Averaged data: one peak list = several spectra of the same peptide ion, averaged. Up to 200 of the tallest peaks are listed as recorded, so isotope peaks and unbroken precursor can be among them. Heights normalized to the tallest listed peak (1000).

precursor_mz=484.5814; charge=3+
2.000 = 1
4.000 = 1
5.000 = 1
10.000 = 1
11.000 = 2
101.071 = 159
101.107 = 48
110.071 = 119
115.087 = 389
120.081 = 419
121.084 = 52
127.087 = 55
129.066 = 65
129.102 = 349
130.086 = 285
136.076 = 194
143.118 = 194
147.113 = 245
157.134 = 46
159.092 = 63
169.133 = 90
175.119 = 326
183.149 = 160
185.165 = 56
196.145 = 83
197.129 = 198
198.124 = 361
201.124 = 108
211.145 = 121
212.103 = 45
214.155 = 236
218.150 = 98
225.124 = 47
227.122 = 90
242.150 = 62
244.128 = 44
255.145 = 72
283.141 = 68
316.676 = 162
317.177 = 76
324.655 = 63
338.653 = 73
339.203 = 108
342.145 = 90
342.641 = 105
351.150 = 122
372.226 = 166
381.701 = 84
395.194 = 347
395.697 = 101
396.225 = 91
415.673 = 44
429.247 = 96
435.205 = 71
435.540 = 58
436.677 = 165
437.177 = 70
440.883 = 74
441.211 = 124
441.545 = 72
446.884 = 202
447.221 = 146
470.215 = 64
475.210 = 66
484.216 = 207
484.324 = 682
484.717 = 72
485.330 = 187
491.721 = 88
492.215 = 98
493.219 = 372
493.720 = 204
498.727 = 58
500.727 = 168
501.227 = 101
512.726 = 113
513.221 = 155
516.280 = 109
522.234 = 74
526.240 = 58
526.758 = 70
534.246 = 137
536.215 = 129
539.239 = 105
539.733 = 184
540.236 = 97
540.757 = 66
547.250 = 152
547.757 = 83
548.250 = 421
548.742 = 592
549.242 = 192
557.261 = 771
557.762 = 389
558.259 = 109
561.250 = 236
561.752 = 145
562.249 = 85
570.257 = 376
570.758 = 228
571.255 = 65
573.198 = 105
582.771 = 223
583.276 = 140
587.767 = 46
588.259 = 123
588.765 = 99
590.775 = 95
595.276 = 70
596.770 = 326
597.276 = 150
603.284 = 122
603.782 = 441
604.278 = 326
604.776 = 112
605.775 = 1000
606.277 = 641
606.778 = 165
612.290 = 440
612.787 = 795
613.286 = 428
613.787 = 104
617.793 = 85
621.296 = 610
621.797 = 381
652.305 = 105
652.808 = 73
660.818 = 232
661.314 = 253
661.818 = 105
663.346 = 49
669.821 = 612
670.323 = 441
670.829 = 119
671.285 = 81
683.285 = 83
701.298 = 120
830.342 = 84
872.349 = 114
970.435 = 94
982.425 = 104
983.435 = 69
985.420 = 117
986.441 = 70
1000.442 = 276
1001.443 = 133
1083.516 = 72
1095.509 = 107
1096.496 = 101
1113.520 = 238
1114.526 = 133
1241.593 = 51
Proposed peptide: LPQLGIEFSGPGAK + a potassium ion in place of a proton (+37.956 Da) (site open)
Estimated probability: 0.99
Source protein: Stringent starvation protein A (sspA, P0ACA3); Position in protein: 168-181
Fragment assignments:
y12-NH3(2+) 612.79
y11(2+) 557.26
y13(2+) 669.82
y12(2+) 621.30
y13(2+) M+1 670.32
y12-H2O(2+) 612.29
y12-NH3(2+) M+1 613.29
imm F 120.08
y11(2+) M+1 557.76
y12(2+) M+1 621.80
y1-H2O 129.10
y1-NH3 130.09
y10 1000.44
y13-NH3(2+) 661.31
y1 147.11
y11 1113.52
internal-QL-CO 214.16
y13-H2O(2+) 660.82
y13(3+) 446.88
y10(2+) 500.73
y4 372.23
a2 183.15
imm Q 101.07
y13(3+) M+1 447.22
y10 M+1 1001.44
y11 M+1 1114.53
b2 211.15
y13(2+) M+2 670.83
y6 516.28
y11(2+) M+2 558.26
b3 339.20
y2-NH3 201.12
y11-H2O 1095.51
y13-NH3(2+) M+1 661.82
y12-NH3(2+) M+2 613.79
y10-H2O 982.43
y11-NH3 1096.50
y10(2+) M+1 501.23
y10-NH3(2+) 492.22
y2 218.15
y5 429.25
internal-PQLG 396.23
y10-H2O(2+) 491.72
y8 830.34
y10-H2O M+1 983.44
internal-GPGA 283.14
internal-GA 129.07
internal-QL 242.15
imm F M+1 121.08
y12 1241.59
y7 663.35
imm K 101.11
internal-GPG 212.10
y8(2+) 415.67

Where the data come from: Sampled organism(s): Escherichia coli. These are HCD spectra.